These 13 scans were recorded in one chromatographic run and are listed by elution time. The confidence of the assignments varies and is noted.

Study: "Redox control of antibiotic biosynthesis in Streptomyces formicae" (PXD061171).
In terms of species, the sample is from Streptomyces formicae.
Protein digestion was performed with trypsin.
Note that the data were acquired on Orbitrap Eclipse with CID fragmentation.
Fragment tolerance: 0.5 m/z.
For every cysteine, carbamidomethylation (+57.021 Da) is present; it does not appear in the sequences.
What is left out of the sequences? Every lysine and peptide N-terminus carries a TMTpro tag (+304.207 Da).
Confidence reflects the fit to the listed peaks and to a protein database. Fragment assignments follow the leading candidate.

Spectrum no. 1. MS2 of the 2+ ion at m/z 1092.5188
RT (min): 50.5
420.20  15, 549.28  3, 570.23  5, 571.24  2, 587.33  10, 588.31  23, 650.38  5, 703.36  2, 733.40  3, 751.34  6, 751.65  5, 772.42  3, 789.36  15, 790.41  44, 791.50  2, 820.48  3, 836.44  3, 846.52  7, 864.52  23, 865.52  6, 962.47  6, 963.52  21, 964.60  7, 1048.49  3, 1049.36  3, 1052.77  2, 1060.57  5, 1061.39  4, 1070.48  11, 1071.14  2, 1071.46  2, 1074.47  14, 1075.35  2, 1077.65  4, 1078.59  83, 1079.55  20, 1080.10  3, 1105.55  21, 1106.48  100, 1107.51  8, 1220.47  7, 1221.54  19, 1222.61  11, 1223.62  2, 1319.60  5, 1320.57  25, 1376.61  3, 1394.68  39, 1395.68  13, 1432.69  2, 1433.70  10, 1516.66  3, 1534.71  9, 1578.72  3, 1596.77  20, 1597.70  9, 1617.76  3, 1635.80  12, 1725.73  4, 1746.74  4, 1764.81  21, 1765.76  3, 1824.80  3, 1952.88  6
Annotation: 588.31 y5, 703.36 y6 +D, 790.41 y7 +S, 962.47 y9 +GD, 1049.36 y10 +S, 1106.48 y11 +G, 1221.54 y12 +D, 1320.57 y13 +V, 1433.70 y14 +I, 1534.71 y15 +T, 1635.80 y16 +T, 1764.81 y17 +E, 420.20 b1 +D, 549.28 b2 +E, 650.38 b3 +T, 751.34 b4 +T, 864.52 b5 +I, 963.52 b6 +V, 1078.59 b7 +D, 1394.68 b11, 1596.77 b13 +SD, 1725.73 b14 +Q[+0.9840], 1824.80 b15 +V, 1952.88 b16 +Q, 570.23 y5-H2O, 772.42 y7-H2O, 1516.66 y15-H2O, 1617.76 y16-H2O, 1746.74 y17-H2O, 733.40 b4-H2O, 846.52 b5-H2O, 1060.57 b7-H2O, 1376.61 b11-H2O, 1578.72 b13-H2O, 836.44 a5, 791.50 y7 13C, 865.52 b5 13C, 964.60 b6 13C, 1079.55 b7 13C, 1107.51 y11 13C, 1395.68 b11 13C, 1597.70 b13 13C, 1765.76 y17 13C
Sequence: DETTIVDGSGDSDQ[+0.9840]VQGR (confidence 0.95)
Mods: deamidation on Q14 | Monoisotopic mass: 2183.0151 Da | Mass error: +3.7 ppm | Bonds covered: 15 of 17 | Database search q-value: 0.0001 | From protein: Chaperonin GroEL (groEL, A0A291QB28) | Protein's organism: Streptomyces formicae

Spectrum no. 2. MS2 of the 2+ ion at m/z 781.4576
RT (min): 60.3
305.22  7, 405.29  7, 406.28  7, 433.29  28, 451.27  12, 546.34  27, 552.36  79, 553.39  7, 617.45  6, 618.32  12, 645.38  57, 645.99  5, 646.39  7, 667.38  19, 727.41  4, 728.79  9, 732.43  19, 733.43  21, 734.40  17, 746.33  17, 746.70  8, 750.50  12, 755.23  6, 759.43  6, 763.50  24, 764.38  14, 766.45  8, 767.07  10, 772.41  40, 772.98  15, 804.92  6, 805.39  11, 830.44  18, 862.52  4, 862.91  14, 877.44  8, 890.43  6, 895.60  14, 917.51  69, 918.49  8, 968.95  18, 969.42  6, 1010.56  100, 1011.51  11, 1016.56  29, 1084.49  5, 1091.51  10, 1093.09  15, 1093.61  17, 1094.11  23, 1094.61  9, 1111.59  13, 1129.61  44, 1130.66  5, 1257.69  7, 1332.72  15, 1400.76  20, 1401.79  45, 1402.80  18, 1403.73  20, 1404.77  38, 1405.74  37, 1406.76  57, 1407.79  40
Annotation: 451.27 y1 +K, 552.36 y2 +T, 667.38 y3 +D, 830.44 y4 +Y, 917.51 y5 +S, 1016.56 y6 +V, 1129.61 y7 +L, 433.29 b1 +Q, 546.34 b2 +L, 645.38 b3 +V, 732.43 b4 +S, 895.60 b5 +Y, 1010.56 b6 +D, 1111.59 b7 +T, 877.44 b5-H2O, 1093.61 b7-H2O, 405.29 a1, 617.45 a3, 772.41 precursor-H2O^2, 553.39 y2 13C, 918.49 y5 13C, 1011.51 b6 13C, 1130.66 y7 13C
Sequence: QLVSYDTK (confidence 0.99)
Mods: only the fixed ones | Monoisotopic mass: 1560.9009 Da | Mass error: -0.1 ppm | Bonds covered: 7 of 7 | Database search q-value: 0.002 | From protein: Oligopeptide ABC transporter, periplasmic oligopeptide-binding protein OppA (KY5_5630, A0A291QGG7) | Protein's organism: Streptomyces formicae

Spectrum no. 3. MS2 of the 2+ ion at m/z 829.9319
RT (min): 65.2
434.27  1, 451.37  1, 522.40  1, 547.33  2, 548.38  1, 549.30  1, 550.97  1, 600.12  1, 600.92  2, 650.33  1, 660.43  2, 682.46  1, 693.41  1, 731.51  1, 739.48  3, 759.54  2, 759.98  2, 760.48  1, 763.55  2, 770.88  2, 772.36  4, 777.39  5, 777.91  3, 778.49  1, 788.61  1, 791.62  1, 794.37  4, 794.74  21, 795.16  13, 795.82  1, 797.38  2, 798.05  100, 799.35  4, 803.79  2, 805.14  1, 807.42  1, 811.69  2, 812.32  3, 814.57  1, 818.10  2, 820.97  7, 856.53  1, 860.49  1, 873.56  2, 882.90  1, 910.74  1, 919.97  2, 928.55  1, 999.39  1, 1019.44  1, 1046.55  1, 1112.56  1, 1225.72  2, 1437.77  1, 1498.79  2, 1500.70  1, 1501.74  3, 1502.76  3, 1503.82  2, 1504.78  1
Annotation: 799.35 y7, 660.43 b3 +ELL
Sequence: ELLAGAGEYM[+15.9949]AGR selected as M+1 (confidence 0.60)

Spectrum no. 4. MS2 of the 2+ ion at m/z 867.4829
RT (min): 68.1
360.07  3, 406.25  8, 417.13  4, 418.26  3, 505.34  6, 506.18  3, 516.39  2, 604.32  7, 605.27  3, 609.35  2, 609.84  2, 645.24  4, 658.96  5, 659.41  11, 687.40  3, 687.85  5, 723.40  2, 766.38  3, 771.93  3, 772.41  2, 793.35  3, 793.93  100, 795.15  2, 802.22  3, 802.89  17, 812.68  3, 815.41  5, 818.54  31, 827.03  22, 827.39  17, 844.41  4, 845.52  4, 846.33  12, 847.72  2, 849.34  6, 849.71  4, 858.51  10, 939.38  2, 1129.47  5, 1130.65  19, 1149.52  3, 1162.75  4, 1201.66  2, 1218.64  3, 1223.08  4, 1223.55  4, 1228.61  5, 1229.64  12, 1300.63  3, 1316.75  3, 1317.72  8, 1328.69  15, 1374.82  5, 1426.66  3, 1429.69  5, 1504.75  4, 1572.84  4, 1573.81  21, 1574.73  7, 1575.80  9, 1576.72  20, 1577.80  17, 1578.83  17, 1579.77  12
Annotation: 360.07 y3 +PDE, 417.13 y4 +G, 1129.47 y11, 1228.61 y12 +V, 406.25 b1 +T, 505.34 b2 +V, 604.32 b3 +V, 1316.75 b10, 793.93 b13^2 +GPD, 645.24 y6-H2O, 506.18 b2 13C, 605.27 b3 13C
Sequence: TVVGGRPVFVGPDE selected as M+1 (confidence 0.90)
Mods: only the fixed ones | Monoisotopic mass: 1731.9480 Da | Bonds covered: 6 of 13 | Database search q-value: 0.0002 | From protein: Exoenzymes regulatory protein AepA in lipid-linked oligosaccharide synthesis cluster (KY5_1166c, A0A291Q3Y6) | Protein's organism: Streptomyces formicae

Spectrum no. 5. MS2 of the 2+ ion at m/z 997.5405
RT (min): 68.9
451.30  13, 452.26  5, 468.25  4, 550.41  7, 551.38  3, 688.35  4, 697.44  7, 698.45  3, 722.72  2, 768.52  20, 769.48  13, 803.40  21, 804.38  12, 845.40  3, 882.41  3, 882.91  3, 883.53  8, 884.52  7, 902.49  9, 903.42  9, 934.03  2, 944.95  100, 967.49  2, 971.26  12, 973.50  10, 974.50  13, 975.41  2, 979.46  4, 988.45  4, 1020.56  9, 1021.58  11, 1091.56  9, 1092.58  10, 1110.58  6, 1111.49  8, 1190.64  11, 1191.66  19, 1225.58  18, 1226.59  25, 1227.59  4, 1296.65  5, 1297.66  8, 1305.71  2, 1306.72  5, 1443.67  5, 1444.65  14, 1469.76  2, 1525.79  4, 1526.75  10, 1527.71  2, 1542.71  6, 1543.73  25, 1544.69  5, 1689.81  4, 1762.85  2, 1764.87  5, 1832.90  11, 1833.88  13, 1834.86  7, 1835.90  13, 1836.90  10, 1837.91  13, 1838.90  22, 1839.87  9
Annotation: 451.30 y1 +K, 550.41 y2 +V, 697.44 y3 +F, 768.52 y4 +A, 883.53 y5 +D, 1020.56 y6 +H, 1091.56 y7 +A, 1190.64 y8 +V, 1305.71 y9 +D, 1525.79 y11 +GY, 468.25 b1 +Y, 688.35 b3 +GY, 803.40 b4 +D, 902.49 b5 +V, 973.50 b6 +A, 1110.58 b7 +H, 1225.58 b8 +D, 1296.65 b9 +A, 1443.67 b10 +F, 1542.71 b11 +V, 1092.58 b7-H2O, 452.26 y1 13C, 551.38 y2 13C, 698.45 y3 13C, 804.38 b4 13C
Sequence: YGYDVAHDAFVK selected as M+1 (confidence 0.99)
Mods: only the fixed ones | Monoisotopic mass: 1992.0602 Da | Bonds covered: 10 of 11 | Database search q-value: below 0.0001 | From protein: Putative secreted protein (KY5_0310c, A0A291Q1F6) | Protein's organism: Streptomyces formicae

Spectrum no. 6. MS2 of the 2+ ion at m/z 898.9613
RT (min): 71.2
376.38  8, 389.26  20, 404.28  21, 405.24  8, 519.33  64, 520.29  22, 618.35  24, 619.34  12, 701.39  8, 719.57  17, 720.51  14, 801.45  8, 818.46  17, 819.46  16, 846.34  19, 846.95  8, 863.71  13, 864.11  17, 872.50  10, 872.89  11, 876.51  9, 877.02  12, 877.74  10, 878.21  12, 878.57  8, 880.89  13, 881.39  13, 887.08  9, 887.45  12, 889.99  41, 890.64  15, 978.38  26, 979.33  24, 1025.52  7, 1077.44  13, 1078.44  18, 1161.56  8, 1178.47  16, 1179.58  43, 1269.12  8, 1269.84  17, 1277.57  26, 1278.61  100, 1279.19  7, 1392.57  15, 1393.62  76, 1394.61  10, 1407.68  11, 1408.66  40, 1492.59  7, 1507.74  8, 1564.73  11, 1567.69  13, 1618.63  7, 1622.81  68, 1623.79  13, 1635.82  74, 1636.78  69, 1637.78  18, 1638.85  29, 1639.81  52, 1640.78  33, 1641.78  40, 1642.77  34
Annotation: 389.26 y3 +VDR, 1078.44 y9, 1179.58 y10 +T, 1278.61 y11 +V, 1393.62 y12 +D, 404.28 b1 +V, 519.33 b2 +D, 618.35 b3 +V, 719.57 b4 +T, 818.46 b5 +V, 1408.66 b10, 1507.74 b11 +V, 1622.81 b12 +D, 1161.56 y10-H2O, 701.39 b4-H2O, 801.45 b5-NH3, 887.45 b6-H2O, 376.38 a1, 889.99 precursor-H2O^2, 405.24 b1 13C, 520.29 b2 13C, 1394.61 y12 13C, 1623.79 b12 13C
Sequence: VDVTVSSWN[+0.9840]DVDR (confidence 0.90)
Mods: deamidation on N9 | Monoisotopic mass: 1795.8913 Da | Mass error: +9.3 ppm | Bonds covered: 8 of 12 | From protein: Putative secreted solute-binding protein (KY5_3679c, A0A291QB37) | Protein's organism: Streptomyces formicae

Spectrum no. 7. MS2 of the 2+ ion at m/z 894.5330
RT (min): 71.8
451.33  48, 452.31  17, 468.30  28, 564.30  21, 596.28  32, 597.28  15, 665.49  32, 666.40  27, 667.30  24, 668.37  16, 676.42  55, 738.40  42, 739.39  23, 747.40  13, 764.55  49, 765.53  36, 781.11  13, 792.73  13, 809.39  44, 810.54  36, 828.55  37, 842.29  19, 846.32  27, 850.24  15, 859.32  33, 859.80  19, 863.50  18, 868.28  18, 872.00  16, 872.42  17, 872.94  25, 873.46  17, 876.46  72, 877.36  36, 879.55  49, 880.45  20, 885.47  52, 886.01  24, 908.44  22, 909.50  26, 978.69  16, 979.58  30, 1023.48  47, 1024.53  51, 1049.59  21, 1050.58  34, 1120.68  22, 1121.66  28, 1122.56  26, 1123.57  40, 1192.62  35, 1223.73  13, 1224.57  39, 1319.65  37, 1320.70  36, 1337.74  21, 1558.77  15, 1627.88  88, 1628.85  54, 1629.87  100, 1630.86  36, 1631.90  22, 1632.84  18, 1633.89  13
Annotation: 451.33 y1 +K, 564.30 y2 +L, 665.49 y3 +T, 764.55 y4 +V, 879.55 y5 +D, 978.69 y6 +V, 1049.59 y7 +A, 1120.68 y8 +A, 1319.65 y10 +QA, 468.30 b1 +Y, 596.28 b2 +Q, 738.40 b4 +AA, 809.39 b5 +A, 908.44 b6 +V, 1023.48 b7 +D, 1223.73 b9 +VT, 747.40 y4-NH3, 885.47 precursor-H2O^2, 452.31 y1 13C, 597.28 b2 13C, 739.39 b4 13C, 880.45 y5 13C, 1320.70 y10 13C
Sequence: YQAAAVDVTLK selected as M+1 (confidence 0.98)
Mods: only the fixed ones | Monoisotopic mass: 1786.0486 Da | Bonds covered: 10 of 10 | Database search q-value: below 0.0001 | From protein: Peptidoglycan binding domain 1 (KY5_7458, A0A291QLT2) | Protein's organism: Streptomyces formicae

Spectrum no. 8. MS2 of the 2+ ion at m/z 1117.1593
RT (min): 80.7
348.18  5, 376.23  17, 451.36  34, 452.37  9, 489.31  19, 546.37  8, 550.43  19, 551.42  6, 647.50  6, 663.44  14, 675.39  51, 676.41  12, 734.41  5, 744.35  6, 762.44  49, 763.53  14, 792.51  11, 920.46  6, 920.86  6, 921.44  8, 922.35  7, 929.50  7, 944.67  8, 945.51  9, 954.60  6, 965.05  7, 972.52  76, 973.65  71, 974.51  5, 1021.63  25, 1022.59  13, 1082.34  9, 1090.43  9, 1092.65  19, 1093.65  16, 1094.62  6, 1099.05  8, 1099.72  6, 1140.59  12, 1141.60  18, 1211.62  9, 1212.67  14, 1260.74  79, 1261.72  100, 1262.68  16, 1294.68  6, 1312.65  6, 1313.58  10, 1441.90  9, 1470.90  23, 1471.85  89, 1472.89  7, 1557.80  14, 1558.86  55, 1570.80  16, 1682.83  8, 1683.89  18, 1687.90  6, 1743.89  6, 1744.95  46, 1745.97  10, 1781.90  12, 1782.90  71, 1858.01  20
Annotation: 451.36 y1 +K, 550.43 y2 +V, 663.44 y3 +L, 792.51 y4 +E, 921.44 y5 +Q[+0.9840], 1022.59 y6 +T, 1093.65 y7 +A, 1261.72 y9 +PA, 1471.85 y11 +PL, 1558.86 y12 +S, 1687.90 y13 +E, 1744.95 y14 +G, 1858.01 y15 +I, 929.50 y15^2, 376.23 b1 +A, 489.31 b2 +I, 546.37 b3 +G, 675.39 b4 +E, 762.44 b5 +S, 972.52 b7 +PL, 1140.59 b9 +PA, 1211.62 b10 +A, 1312.65 b11 +T, 1441.90 b12 +Q[+0.9840], 1570.80 b13 +E, 1683.89 b14 +L, 1782.90 b15 +V, 920.46 y15-H2O^2, 744.35 b5-H2O, 954.60 b7-H2O, 1294.68 b11-H2O, 348.18 a1, 647.50 a4, 734.41 a5, 944.67 a7, 452.37 y1 13C, 551.42 y2 13C, 676.41 b4 13C, 763.53 b5 13C, 1094.62 y7 13C, 1262.68 y9 13C, 1472.89 y11 13C, 1745.97 y14 13C
Sequence: AIGESPLPAATQ[+0.9840]ELVK (confidence 0.55); alternatively AIGESPLPAATQELVK selected as M+1 (confidence 0.35)
From protein: 4-carboxymuconolactone decarboxylase domain/alkylhydroperoxidase AhpD family core domain protein (KY5_3316c, A0A291QA64) | Protein's organism: Streptomyces formicae

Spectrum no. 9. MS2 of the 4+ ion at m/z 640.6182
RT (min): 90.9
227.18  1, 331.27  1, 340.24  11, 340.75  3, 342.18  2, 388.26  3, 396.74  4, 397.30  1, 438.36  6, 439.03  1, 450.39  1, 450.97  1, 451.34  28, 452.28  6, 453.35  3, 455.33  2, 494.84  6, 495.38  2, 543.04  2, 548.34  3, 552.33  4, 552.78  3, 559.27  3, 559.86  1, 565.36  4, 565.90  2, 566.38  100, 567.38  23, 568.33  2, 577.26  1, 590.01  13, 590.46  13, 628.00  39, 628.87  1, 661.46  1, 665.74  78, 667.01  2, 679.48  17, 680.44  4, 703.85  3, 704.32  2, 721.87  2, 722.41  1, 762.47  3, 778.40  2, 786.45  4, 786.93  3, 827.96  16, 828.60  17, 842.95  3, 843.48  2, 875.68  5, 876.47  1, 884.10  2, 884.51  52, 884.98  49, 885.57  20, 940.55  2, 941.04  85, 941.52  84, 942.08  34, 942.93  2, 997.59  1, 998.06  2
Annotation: 451.34 y1 +K, 566.38 y2 +D, 679.48 y3 +I, 340.24 y3^2, 721.87 y10^2, 786.45 y11^2 +E, 842.95 y12^2 +L, 762.47 b5, 827.96 b13^2, 884.51 b14^2 +L, 941.04 b15^2 +L, 452.28 y1 13C, 567.38 y2 13C, 680.44 y3 13C
Sequence: SIAGELLEN[+0.9840]GHEVLLIDK (confidence 0.95)
Mods: deamidation on N9 | Monoisotopic mass: 2558.4453 Da | Mass error: -0.6 ppm | Bonds covered: 9 of 17 | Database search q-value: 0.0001

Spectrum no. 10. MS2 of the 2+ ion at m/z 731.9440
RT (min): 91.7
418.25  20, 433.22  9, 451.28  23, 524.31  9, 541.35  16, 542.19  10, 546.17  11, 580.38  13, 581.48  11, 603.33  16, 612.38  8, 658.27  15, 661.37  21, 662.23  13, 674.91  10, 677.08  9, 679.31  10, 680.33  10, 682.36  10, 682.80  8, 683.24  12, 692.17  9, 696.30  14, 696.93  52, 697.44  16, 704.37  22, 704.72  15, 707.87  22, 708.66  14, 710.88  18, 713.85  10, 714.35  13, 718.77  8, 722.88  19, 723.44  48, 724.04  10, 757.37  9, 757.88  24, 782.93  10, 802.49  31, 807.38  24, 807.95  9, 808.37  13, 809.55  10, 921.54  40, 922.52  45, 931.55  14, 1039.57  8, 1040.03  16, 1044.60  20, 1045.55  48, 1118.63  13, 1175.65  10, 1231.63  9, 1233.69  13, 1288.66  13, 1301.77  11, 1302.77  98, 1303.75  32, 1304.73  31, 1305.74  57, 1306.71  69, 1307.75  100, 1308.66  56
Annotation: 541.35 y5, 1044.60 y9, 418.25 b1 +L, 661.37 b3 +NE, 921.54 b5 +FL, 524.31 y5-NH3
Sequence: LNEFLPVGIR selected as M+1 (confidence 0.35)

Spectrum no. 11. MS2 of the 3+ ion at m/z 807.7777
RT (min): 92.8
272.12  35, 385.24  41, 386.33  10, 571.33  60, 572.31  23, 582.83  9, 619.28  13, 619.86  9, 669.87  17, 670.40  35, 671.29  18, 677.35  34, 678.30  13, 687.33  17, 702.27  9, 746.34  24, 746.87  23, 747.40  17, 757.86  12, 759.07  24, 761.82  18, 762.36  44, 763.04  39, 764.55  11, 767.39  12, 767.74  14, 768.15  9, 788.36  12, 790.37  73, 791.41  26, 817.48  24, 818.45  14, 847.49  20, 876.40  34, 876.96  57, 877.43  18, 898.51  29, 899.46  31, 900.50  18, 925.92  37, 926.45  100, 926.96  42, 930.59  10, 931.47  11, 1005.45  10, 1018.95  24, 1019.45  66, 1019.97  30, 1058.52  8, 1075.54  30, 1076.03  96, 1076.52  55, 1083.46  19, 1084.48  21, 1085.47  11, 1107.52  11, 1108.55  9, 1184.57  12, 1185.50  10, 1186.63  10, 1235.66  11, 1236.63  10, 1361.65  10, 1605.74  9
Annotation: 272.12 y2 +PR, 385.24 y3 +L, 571.33 y5 +N[+0.9840]A, 670.40 y6 +V, 817.48 y7 +F, 930.59 y8 +L, 1058.52 y9 +Q, 788.36 y14^2, 677.35 b4, 790.37 b5 +L, 847.49 b6 +G, 1107.52 b8 +PY, 582.83 b9^2 +G, 1235.66 b10 +A, 746.34 b12^2 +QQ, 876.96 b14^2 +LF, 926.45 b15^2 +V, 1019.45 b17^2 +N[+0.9840]A, 1076.03 b18^2 +L, 386.33 y3 13C, 572.31 y5 13C, 671.29 y6 13C, 678.30 b4 13C, 791.41 b5 13C, 818.45 y7 13C, 1108.55 b8 13C, 1236.63 b10 13C
Sequence: SDAVLGPYGAQQLFVN[+0.9840]ALPR (confidence 0.90)
Mods: deamidation on N16 | Monoisotopic mass: 2420.3025 Da | Mass error: +3.6 ppm | Bonds covered: 13 of 19 | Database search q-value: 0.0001 | From protein: Uncharacterized protein (KY5_6407c, A0A291QJ05) | Protein's organism: Streptomyces formicae

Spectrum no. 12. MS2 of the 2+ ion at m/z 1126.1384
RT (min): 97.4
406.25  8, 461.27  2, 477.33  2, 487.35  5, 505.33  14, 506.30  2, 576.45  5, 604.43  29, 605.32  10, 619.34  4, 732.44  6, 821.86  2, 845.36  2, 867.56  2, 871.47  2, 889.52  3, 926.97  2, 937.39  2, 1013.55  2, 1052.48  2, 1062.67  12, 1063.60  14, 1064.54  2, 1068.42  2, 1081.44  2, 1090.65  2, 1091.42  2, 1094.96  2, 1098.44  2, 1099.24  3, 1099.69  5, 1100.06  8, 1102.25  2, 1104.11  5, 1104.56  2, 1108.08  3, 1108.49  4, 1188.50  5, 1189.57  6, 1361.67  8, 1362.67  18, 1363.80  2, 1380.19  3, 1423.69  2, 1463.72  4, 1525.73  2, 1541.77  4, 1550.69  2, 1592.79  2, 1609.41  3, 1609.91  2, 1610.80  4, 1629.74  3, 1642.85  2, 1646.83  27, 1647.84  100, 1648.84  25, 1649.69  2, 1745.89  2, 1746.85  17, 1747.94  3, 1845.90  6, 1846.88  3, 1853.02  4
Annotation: 1062.67 y10, 1361.67 y13 +PSD, 1646.83 y16 +PST, 1745.89 y17 +V, 406.25 b1 +T, 505.33 b2 +V, 604.43 b3 +V, 889.52 b6 +PST, 1188.50 b9 +PSD, 1629.74 y16-NH3, 487.35 b2-H2O, 871.47 b6-H2O, 477.33 a2, 576.45 a3, 506.30 b2 13C, 605.32 b3 13C
Sequence: TVVPSTPSDAYGLLVSAIR selected as M+1 (confidence 0.85)
Mods: only the fixed ones | Monoisotopic mass: 2249.2592 Da | Bonds covered: 5 of 18 | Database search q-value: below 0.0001 | From protein: Acetoin dehydrogenase E1 component beta-subunit (KY5_0305, A0A291Q1C3) | Protein's organism: Streptomyces formicae

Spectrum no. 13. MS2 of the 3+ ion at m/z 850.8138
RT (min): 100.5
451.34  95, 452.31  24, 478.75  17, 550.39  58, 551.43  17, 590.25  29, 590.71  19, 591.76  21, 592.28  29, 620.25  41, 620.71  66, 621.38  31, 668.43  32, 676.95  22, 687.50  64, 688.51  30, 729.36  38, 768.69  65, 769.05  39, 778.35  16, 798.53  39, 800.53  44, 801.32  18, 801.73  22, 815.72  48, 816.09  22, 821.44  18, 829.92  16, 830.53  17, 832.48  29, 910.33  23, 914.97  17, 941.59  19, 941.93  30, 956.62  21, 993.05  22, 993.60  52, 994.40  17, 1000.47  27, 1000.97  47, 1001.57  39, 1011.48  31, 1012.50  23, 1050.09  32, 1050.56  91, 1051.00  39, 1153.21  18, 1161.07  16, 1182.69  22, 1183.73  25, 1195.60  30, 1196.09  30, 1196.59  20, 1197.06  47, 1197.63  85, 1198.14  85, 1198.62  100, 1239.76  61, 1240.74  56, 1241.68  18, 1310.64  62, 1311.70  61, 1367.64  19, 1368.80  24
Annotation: 451.34 y1 +K, 550.39 y2 +V, 687.50 y3 +H, 800.53 y4 +L, 956.62 y6 +GV, 1182.69 y8 +PE, 592.28 y8^2, 1239.76 y9 +G, 620.71 y9^2, 676.95 y10^2 +I, 941.93 y14^2, 668.43 b3 +FTD, 1011.48 b6 +LET, 1197.63 b7 +W, 1310.64 b8 +I, 1367.64 b9 +G, 1000.97 b15^2, 1050.56 b16^2 +V, 551.43 y2 13C, 688.51 y3 13C, 1012.50 b6 13C, 1240.74 y9 13C, 1311.70 b8 13C
Sequence: FTDLETWIGPEGVLHVK selected as M+1 (confidence 0.99)
Mods: only the fixed ones | Monoisotopic mass: 2548.4187 Da | Bonds covered: 10 of 16 | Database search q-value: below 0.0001 | From protein: Inositolphosphotransferase Aur1/Ipt1 domain-containing protein (KY5_2403c, A0A291Q6S2) | Protein's organism: Streptomyces formicae